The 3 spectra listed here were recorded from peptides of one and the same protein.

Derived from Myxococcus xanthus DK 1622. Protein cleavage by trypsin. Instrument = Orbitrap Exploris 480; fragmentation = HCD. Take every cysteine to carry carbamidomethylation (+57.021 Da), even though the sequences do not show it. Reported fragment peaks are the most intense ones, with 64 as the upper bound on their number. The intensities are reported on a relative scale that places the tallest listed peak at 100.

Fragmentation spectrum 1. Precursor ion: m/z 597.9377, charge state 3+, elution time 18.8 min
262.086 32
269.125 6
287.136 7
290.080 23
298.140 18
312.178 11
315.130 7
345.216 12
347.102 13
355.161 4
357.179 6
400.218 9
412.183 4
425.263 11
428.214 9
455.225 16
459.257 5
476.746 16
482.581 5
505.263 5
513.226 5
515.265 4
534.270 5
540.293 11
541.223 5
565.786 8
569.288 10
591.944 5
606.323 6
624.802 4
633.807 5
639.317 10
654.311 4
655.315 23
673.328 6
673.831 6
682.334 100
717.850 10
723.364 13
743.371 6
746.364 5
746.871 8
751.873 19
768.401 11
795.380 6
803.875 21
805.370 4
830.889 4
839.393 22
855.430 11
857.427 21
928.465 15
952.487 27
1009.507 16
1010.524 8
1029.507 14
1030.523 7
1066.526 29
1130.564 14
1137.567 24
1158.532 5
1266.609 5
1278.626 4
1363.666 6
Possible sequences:
#1 CEGPAFTTAGGHFNPTK: 0.90
Ions assigned: {"262.086": "a2+", "287.136": "int TAGG", "290.080": "b2+", "345.216": "y3+", "347.102": "b3+", "355.161": "int EGPA", "459.257": "y4+", "515.265": "y10++", "565.786": "y11++", "591.944": "precursor-H2O+++", "606.323": "y5+", "639.317": "y12++", "723.364": "y14++", "751.873": "y15++", "857.427": "y8+", "928.465": "y9+", "1029.507": "y10+", "1130.564": "y11+"}
Probably mixed in: LANGAPEAGGPSLDDIHR [z=3] - y2+ 312.178, y3+ 425.263, y5+ 655.315, y6+ 768.401, y7+ 855.430, y8+ 952.487, y9+ 1009.507, y10+ 1066.526, y11+ 1137.567, y12+ 1266.609, y13+ 1363.666

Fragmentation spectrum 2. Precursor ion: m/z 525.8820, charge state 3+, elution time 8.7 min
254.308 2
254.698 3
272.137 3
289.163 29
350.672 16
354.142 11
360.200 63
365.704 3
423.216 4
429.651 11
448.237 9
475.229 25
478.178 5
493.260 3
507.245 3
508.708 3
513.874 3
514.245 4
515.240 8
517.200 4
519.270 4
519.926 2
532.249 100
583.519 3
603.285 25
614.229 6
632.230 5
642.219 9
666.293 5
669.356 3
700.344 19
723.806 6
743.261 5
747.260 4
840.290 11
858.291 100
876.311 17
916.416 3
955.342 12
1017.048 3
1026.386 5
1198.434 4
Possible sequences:
#1 EDDYHTDPAGDAGGR: 0.99
Ions assigned: {"272.137": "y3-NH3+", "289.163": "y3+", "350.672": "y8++", "354.142": "int HTD", "360.200": "y4+", "429.651": "b7-H2O++", "475.229": "y5+", "478.178": "b8-H2O++", "514.245": "y6-H2O+", "532.249": "y6+", "603.285": "y7+", "642.219": "b5-H2O+", "666.293": "y13++", "700.344": "y8+", "723.806": "y14++", "743.261": "b6-H2O+", "858.291": "b7-H2O+", "876.311": "b7+", "916.416": "y10+", "955.342": "b8-H2O+", "1026.386": "b9-H2O+", "1198.434": "b11-H2O+"}

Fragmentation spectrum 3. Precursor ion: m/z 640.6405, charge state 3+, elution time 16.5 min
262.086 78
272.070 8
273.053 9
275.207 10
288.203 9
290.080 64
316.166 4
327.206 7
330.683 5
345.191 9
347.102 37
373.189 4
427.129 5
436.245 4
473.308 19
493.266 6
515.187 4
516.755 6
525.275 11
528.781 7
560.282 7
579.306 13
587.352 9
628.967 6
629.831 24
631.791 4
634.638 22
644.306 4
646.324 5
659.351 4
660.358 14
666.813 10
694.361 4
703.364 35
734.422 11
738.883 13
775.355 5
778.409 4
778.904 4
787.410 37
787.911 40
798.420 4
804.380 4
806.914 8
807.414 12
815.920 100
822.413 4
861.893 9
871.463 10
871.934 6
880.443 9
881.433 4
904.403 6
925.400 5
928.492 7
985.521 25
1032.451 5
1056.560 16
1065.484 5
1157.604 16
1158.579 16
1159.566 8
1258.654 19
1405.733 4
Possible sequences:
#1 CEGPAFTTAGGHFNPTKK: 0.99
Ions assigned: {"262.086": "a2+", "272.070": "b2-H2O+", "275.207": "y2+", "290.080": "b2+", "316.166": "int PAF", "347.102": "b3+", "373.189": "int GPAF", "436.245": "y7++", "473.308": "y4+", "493.266": "y9++", "515.187": "b5+", "525.275": "y15+++", "528.781": "y10++", "579.306": "y11++", "587.352": "y5+", "629.831": "y12++", "634.638": "precursor-H2O+++", "694.361": "y13-H2O++", "703.364": "y13++", "734.422": "y6+", "738.883": "y14++", "778.409": "y15-H2O++", "778.904": "y15-NH3++", "787.410": "y15++", "787.911": "y15++ isotope", "806.914": "y16-H2O++", "807.414": "y16-NH3++", "815.920": "y16++", "871.934": "y17-NH3++", "880.443": "y17++", "928.492": "y8+", "985.521": "y9+", "1056.560": "y10+", "1157.604": "y11+", "1258.654": "y12+", "1405.733": "y13+"}

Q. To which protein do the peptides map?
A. Superoxide dismutase [Cu-Zn] (sodC, Q1D024).

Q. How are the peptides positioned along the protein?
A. CEGPAFTTAGGHFNPTK (97-113), CEGPAFTTAGGHFNPTKK (97-114), EDDYHTDPAGDAGGR (169-183).

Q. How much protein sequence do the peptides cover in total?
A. 17% of the sequence (33 out of 192 residues).